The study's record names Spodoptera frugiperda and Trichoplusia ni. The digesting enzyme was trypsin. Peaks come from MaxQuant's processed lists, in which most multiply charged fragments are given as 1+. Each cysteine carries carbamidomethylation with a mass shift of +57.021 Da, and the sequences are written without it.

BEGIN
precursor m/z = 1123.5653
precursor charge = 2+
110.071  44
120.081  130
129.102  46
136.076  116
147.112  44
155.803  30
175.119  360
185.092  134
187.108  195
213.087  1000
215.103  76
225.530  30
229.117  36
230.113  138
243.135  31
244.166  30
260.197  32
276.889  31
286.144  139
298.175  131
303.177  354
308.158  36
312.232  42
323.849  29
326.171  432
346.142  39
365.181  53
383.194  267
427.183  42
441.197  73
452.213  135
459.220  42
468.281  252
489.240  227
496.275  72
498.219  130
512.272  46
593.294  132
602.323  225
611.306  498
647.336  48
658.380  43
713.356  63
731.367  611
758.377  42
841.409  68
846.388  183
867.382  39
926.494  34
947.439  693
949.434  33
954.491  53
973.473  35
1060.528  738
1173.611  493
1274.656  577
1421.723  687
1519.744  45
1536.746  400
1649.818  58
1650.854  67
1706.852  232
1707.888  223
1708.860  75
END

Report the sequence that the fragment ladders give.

Precursor m/z 1123.5653, charge 2+, neutral mass 2245.116 Da.

y ladder as read from the C-terminus, with water plus a proton (19.018) as the base:
y1 175.119: +156.101 = R
y2 303.177: +128.058 = Q
y? 489.240: +186.063 = a gap that may be W, or A + D, or E + G (this step gives no order)
y? 602.323: +113.083 = L/I
y? 731.367: +129.044 = E
y? 846.388: +115.021 = D
y? 947.439: +101.051 = T
y? 1060.528: +113.089 = L/I
y? 1173.611: +113.083 = L/I
y? 1274.656: +101.045 = T
y? 1421.723: +147.067 = F
y? 1536.746: +115.023 = D
y? 1649.818: +113.072 = L/I
y? 1706.852: +57.034 = G
From the last y ion up to MH+: 539.27 = an unresolved gap

b ladder from the N-terminus, baseline proton = 1.007:
b2 215.103: +214.096 = a gap that may be D + V (this step gives no order)
b4 427.183: +212.080 = a gap that may be D + P (this step gives no order)

Across the two ladders, b 427.183 to the complement of y 1706.852: 113.10 = L/I

Combined: [214.096 Da][212.080 Da]LGLDFTLLTDEL[186.063 Da]QR. These steps give only the mass of each gap. Each L may be isoleucine.

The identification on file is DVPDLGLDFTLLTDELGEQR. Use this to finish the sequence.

DV accounts for the 214.096 gap (calc. 214.095).
PD accounts for the 212.080 gap (calc. 212.080).
GE accounts for the 186.063 gap (calc. 186.064).
Calculated mass 2245.111 Da; observed 2245.116 Da.

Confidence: 99%
Assigned peaks: {"immonium F": 120.081, "y1": 175.119, "int. PD-CO": 185.092, "a2": 187.108, "int. PD": 213.087, "b2": 215.103, "int. DL": 229.117, "int. EL": 243.135, "y2": 303.177, "int. PDL": 326.171, "int. PDLG": 383.194, "b4": 427.183, "y4": 489.240, "int. PDLGL": 496.275, "y5": 602.323, "int. PDLGLD": 611.306, "y6-H2O": 713.356, "y6": 731.367, "y7": 846.388, "y8": 947.439, "y9": 1060.528, "y10": 1173.611, "y11": 1274.656, "y12": 1421.723, "y13": 1536.746, "y14": 1649.818, "y15": 1706.852}